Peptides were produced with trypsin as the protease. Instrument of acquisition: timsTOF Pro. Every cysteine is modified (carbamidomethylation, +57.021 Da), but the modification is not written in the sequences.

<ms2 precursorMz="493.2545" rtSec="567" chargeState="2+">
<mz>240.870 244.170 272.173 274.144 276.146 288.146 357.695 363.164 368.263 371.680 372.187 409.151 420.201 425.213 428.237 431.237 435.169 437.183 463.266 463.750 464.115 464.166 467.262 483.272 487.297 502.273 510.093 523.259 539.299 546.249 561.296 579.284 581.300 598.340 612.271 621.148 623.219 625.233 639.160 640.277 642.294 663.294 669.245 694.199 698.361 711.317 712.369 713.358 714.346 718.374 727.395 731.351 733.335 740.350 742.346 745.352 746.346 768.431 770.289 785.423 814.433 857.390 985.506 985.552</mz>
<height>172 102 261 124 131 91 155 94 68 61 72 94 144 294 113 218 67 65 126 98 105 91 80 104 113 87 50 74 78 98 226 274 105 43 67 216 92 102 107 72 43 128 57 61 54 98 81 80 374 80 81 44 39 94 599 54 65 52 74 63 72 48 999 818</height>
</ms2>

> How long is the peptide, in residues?
8 residues.

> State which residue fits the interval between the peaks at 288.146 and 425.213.
Taking the difference yields 137.067, in agreement with histidine (H), residue mass 137.059.

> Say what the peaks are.
- 244.170: y2
- 561.296: y5
- 698.361: y6
- 288.146: b2
- 425.213: b3
- 579.284: b5
- 742.346: b6
- 371.680: b6++
- 420.201: b7++
- 363.164: b6-NH3++
- 714.346: a6
- 985.506: prec

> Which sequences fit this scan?
- MRHPGYPK	probable, 95%

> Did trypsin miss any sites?
Yes, 1; the enzyme did not cut after R2.

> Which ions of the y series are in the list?
y2, y5 and y6.